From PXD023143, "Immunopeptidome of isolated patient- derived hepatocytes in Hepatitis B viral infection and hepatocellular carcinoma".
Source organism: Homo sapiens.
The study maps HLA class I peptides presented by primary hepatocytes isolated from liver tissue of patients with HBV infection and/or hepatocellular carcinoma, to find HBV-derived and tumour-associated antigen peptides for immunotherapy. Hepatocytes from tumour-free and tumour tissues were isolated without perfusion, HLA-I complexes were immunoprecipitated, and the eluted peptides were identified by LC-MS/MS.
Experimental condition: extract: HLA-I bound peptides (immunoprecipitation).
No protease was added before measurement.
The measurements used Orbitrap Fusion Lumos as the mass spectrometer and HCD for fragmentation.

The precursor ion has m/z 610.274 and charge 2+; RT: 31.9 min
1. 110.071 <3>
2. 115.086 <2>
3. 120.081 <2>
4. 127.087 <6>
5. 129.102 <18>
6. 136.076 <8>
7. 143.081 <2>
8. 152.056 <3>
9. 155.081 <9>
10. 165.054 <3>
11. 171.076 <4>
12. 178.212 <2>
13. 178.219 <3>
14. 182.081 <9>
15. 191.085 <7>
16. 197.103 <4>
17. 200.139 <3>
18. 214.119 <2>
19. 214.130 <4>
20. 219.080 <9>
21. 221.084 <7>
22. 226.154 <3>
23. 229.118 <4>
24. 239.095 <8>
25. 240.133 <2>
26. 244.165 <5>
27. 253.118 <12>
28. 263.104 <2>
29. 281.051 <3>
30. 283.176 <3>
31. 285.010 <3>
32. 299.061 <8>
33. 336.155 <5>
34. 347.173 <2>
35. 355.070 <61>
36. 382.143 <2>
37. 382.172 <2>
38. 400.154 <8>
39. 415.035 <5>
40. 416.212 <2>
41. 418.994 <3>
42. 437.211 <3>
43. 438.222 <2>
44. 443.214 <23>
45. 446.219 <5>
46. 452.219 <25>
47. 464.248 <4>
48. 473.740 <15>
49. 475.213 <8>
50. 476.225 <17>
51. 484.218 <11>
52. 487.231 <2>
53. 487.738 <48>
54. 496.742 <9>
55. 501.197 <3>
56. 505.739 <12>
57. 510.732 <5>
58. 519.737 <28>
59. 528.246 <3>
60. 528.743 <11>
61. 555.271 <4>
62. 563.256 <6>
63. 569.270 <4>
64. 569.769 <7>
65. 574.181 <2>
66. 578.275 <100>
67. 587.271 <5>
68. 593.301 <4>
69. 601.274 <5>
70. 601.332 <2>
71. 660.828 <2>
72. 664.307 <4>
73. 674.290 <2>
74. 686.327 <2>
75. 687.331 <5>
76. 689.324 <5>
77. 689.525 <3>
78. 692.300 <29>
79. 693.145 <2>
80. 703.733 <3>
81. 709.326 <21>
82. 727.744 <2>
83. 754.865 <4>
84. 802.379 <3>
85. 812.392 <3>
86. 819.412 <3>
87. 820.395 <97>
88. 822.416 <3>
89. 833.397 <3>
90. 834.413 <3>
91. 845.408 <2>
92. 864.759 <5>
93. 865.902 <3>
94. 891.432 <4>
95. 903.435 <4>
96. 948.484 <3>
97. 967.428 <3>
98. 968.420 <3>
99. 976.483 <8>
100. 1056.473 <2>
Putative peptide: GRFDSEKM(ox)AY
ID confidence: 99%
PTMs: oxidation on M8; Molecular formula: C52H78N14O18S; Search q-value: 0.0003; Measured neutral mass: 1218.533 Da; Residues whose order the peaks leave open: G1-R2, F3-D4
Peak assignments:
182.081 → y1+
253.118 → y2+
400.154 → y3+
528.246 → y4+
214.130 → b2+
476.225 → b4+
563.256 → b5+
692.300 → b6+
820.395 → b7+
967.428 → b8+
484.218 → b8++
519.737 → b9++
336.155 → y3-CH4SO+
382.143 → y3-H2O+
464.248 → y4-CH4SO+
197.103 → b2-NH3+
674.290 → b6-H2O+
802.379 → b7-H2O+
903.435 → b8-CH4SO+
475.213 → b8-H2O++
510.732 → b9-H2O++
664.307 → a6+
578.275 → prec-CH4SO++
601.274 → prec-H2O++
347.173 → int KM(ox)A
120.081 → imm F
136.076 → imm Y